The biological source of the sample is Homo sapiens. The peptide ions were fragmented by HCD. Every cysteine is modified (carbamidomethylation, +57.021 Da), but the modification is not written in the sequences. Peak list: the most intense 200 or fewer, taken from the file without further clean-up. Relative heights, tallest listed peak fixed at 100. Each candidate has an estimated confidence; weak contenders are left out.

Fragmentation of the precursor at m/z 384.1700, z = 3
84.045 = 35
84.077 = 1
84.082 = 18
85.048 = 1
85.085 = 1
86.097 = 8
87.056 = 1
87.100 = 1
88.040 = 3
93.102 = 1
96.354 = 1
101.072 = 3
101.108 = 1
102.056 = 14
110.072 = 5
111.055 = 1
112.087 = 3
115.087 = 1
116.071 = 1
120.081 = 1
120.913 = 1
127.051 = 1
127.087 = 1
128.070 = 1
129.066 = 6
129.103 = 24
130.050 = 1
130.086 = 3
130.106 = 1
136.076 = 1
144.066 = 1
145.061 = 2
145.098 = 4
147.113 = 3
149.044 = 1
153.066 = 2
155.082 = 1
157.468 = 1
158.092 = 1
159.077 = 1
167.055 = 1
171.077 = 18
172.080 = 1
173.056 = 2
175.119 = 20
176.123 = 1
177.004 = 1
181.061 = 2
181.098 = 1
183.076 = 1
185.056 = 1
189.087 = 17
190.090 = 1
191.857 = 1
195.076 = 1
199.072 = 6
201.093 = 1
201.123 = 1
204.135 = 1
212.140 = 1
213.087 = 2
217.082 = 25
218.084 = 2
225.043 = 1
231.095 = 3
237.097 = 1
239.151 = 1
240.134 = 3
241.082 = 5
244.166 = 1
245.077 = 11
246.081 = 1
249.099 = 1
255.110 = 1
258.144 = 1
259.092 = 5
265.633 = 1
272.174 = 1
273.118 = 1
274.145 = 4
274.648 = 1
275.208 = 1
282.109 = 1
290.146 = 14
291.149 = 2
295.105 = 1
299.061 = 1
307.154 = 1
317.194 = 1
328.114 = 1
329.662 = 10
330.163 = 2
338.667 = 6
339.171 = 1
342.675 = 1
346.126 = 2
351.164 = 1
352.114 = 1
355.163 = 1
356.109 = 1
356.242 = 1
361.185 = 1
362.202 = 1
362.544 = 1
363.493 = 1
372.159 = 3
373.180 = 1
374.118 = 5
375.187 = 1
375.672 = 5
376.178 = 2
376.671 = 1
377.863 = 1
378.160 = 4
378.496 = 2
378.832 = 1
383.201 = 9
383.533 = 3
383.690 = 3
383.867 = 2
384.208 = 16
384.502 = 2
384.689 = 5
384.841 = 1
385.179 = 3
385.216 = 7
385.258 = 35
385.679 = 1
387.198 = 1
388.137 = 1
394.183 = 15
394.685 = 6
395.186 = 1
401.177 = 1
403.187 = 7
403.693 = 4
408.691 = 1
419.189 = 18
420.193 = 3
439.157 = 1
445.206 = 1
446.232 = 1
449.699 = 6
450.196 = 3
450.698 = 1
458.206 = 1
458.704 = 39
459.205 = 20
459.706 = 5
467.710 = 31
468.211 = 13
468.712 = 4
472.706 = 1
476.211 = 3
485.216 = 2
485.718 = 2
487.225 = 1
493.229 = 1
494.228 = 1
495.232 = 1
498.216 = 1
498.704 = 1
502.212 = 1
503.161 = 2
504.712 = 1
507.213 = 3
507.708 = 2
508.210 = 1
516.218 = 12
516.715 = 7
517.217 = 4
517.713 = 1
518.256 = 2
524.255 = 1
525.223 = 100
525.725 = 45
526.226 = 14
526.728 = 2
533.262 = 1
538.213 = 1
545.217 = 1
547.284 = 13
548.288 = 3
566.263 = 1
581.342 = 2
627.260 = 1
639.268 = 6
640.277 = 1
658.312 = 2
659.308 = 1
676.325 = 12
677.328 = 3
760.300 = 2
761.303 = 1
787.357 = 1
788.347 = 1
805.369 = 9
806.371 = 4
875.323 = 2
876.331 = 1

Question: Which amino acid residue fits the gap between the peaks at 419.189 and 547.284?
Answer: It works out to 128.095, which fits lysine (K) (residue mass 128.095).

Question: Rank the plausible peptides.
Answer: TDEEEKEDR
Posterior probability: 0.99

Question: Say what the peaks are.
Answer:
* 525.223 = y8^2
* 525.725 = y8^2 iso1
* 458.704 = y7-18^2
* 84.045 = Imm-E-18
* 467.710 = y7^2
* 217.082 = b2
* 459.205 = y7-18^2 iso1
* 175.119 = y1
* 419.189 = y3
* 84.082 = Imm-K-17
* 189.087 = a2
* 394.183 = y6-18^2
* 526.226 = y8^2 iso2
* 102.056 = Imm-E
* 290.146 = y2
* 468.211 = y7^2 iso1
* 547.284 = y4
* 676.325 = y5
* 516.218 = y8-18^2
* 245.077 = internal DE
* 329.662 = y5-18^2
* 805.369 = y6
* 403.187 = y6^2
* 516.715 = y8-18^2 iso1
* 199.072 = b2-18
* 338.667 = y5^2
* 394.685 = y6-18^2 iso1
* 259.092 = internal EE
* 241.082 = internal EE-18
* 374.118 = internal DEE
* 459.706 = y7-18^2 iso2
* 468.712 = y7^2 iso2
* 378.160 = precursor-18^3
* 806.371 = y6 iso1
* 274.145 = y4^2
* 517.217 = y8-18^2 iso2
* 88.040 = Imm-D
* 112.087 = Imm-R-17
* 240.134 = internal EK-18
* 677.328 = y5 iso1
* 420.193 = y3 iso1
* 231.095 = internal EE-28
* 548.288 = y4 iso1
* 330.163 = y5-18^2 iso1
* 218.084 = b2 iso1
* 526.728 = y8^2 iso3
* 346.126 = b3
* 503.161 = internal DEEE
* 378.496 = precursor-18^3 iso1
* 291.149 = y2 iso1
* 658.312 = y5-18
* 265.633 = y4-17^2
* 158.092 = y1-17
* 258.144 = internal EK
* 788.347 = y6-17
* 401.177 = y3-18
* 101.108 = Imm-K
* 328.114 = b3-18
* 85.048 = Imm-E-18 iso1
* 246.081 = internal DE iso1
* 176.123 = y1 iso1
* 274.648 = y4^2 iso1
* 201.093 = y3-18^2
* 190.090 = a2 iso1
* 378.832 = precursor-18^3 iso2
* 388.137 = internal EEE
* 787.357 = y6-18
* 85.085 = Imm-K-17 iso1
* 502.212 = internal EKED
* 395.186 = y6-18^2 iso2
* 339.171 = y5^2 iso1
* 273.118 = y2-17
* 356.109 = internal DEE-18

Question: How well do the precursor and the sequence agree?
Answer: With a calculated m/z of 384.1668, the error comes to +8.3 ppm.

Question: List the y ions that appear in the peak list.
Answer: y1, y2, y3, y4, y5, y6, y7 and y8.